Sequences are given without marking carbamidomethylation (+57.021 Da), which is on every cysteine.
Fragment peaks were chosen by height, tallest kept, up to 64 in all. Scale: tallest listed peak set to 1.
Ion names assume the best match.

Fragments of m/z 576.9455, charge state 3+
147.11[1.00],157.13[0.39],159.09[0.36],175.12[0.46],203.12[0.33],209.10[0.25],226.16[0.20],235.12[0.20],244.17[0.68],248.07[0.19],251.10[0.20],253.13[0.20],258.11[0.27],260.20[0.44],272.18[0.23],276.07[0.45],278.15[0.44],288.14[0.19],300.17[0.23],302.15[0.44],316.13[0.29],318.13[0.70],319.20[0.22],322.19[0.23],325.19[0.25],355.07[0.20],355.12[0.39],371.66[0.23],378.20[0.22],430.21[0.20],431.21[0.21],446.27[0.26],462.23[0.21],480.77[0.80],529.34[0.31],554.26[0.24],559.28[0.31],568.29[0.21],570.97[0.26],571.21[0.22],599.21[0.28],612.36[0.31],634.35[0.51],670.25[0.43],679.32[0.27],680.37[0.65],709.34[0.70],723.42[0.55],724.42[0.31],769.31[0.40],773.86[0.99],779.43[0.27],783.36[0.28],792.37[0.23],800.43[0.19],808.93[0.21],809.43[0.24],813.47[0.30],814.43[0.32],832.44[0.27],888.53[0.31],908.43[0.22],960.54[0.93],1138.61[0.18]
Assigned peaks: y1+ +K at 147.11; y8+ at 960.54; y8++ at 480.77; y11++ +HAV at 634.35; b2+ +DC at 276.07; b4+ +WH at 599.21; b5+ +A at 670.25; b6+ +V at 769.31; b13-NH3++ at 783.36; a2+ at 248.07; imm(W) at 159.09
Candidate: DCWHAVPSQRPTFK
Assignment confidence: fairly high
Mods: only the fixed ones | Elemental formula: C77H113N23O21S | Calculated monoisotopic mass: 1727.8202 Da | Precursor error: -3.2 ppm | Matched intensity: 25% | Bonds covered: 6 of 13 | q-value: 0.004

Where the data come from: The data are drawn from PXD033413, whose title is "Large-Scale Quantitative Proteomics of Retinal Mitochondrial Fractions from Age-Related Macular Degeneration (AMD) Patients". The sample analysed here came from Homo sapiens. The sample: material: retinal pigment epithelium, organelle-enriched fraction; clinical group: early AMD (Minnesota Grading System stage 2). The enzyme used for digestion was trypsin. The experiment used Orbitrap Fusion Lumos as its mass spectrometer.